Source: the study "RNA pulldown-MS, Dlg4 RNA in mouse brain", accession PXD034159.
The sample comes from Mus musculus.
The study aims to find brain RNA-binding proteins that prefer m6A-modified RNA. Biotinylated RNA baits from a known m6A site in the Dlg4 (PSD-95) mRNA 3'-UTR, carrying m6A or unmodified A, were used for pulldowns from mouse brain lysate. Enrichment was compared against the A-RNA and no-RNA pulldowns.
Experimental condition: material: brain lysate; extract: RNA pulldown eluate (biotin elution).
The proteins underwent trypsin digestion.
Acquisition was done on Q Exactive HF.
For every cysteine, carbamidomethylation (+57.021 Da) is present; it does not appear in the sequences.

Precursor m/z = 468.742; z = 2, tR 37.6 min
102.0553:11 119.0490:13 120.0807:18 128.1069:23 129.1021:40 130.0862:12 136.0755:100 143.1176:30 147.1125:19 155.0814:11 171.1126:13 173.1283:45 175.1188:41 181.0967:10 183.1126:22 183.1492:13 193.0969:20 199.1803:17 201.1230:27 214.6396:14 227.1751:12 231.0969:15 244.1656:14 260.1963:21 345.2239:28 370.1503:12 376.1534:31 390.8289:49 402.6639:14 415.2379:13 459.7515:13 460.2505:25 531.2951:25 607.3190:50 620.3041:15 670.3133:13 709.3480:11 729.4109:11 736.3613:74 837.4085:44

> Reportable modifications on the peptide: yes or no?
No, there is none to report.

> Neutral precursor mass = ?
By the relation M = (m/z − 1.00728) × 2, M is 935.469 Da.

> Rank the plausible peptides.
#1 VTEFDAVR (high, 99%)

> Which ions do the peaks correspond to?
| m/z | ion |
|---|---|
| 102.0553 | imm E |
| 120.0807 | imm F |
| 173.1283 | a2 |
| 175.1188 | y1 |
| 183.1126 | b2-H2O |
| 201.1230 | b2 |
| 345.2239 | y3 |
| 460.2505 | y4 |
| 607.3190 | y5 |
| 736.3613 | y6 |
| 837.4085 | y7 |